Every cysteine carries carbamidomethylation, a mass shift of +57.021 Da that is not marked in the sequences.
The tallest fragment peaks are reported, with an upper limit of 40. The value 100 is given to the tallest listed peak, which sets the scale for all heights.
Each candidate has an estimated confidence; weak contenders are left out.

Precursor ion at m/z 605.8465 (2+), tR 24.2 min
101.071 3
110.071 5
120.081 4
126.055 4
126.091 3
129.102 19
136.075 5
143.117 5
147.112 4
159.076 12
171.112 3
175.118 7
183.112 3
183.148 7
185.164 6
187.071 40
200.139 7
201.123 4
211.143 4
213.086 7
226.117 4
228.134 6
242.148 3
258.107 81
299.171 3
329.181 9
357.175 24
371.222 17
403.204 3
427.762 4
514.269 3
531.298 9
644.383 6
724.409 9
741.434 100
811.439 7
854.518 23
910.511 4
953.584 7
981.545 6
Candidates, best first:
1. DAAVIPIKNNR, 99%
Calculated mass: 1209.6830 Da | Mass error: -3.7 ppm | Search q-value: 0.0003 | Residues whose order the peaks leave open: D1-A2
Peak identities: [(143.117, "int. AV-CO"), (159.076, "a2"), (171.112, "int. AV"), (175.118, "y1"), (183.148, "int. IP-CO"), (187.071, "b2"), (211.143, "int. IP"), (242.148, "int. AAV"), (258.107, "b3"), (329.181, "a4"), (357.175, "b4"), (371.222, "y6++"), (403.204, "y3"), (427.762, "y7++"), (514.269, "y4-NH3"), (531.298, "y4"), (644.383, "y5"), (724.409, "y6-NH3"), (741.434, "y6"), (854.518, "y7"), (953.584, "y8")]

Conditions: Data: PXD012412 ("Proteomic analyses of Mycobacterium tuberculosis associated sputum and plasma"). Organisms in this study: Mycobacterium tuberculosis and Homo sapiens. Conditions of this sample: extract: FASP tryptic digest. The peptides result from digestion with trypsin. Acquisition details: instrument Q Exactive, fragmentation HCD.